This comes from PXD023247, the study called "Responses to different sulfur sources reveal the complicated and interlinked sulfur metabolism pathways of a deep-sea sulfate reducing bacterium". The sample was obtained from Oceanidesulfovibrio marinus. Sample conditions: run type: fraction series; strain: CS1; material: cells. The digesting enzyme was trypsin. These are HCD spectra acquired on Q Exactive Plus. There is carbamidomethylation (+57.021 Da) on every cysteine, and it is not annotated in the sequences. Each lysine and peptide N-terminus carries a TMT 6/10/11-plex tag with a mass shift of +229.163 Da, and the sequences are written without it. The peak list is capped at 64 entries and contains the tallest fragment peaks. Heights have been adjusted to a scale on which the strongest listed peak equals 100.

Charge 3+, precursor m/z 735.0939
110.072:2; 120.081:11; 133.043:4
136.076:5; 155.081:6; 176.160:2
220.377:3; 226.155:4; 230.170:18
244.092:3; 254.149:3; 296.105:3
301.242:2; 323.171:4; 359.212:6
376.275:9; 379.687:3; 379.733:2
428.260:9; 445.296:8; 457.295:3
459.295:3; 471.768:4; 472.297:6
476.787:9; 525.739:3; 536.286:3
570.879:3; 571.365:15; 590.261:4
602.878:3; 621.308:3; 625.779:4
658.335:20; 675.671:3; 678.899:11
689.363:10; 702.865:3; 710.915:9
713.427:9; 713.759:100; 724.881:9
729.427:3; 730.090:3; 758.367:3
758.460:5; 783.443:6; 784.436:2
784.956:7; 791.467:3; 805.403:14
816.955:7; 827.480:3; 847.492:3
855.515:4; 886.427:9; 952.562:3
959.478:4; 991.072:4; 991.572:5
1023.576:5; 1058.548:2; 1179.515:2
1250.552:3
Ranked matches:
  ELVPDSEKPM[+15.9949]VQK | 99%
PTMs: oxidation on M10
Molecular formula: C89[13C]12H170N19[15N]3O29S
Calculated monoisotopic mass: 2202.2538 Da
Matched intensity: 46%
Cleavages seen: 7 of 12
Fragment assignments: precursor-CH4SO+++ (713.759), tag ion (230.170), b3 (571.365), b8++ (678.899), y1 (376.275), y8++ (710.915), y10-CH4SO++ (784.956), y10++ (816.955), b2 (472.297), b1 (359.212), b5 (783.443), y6++ (602.878), y6-CH4SO++ (570.879), y5 (847.492)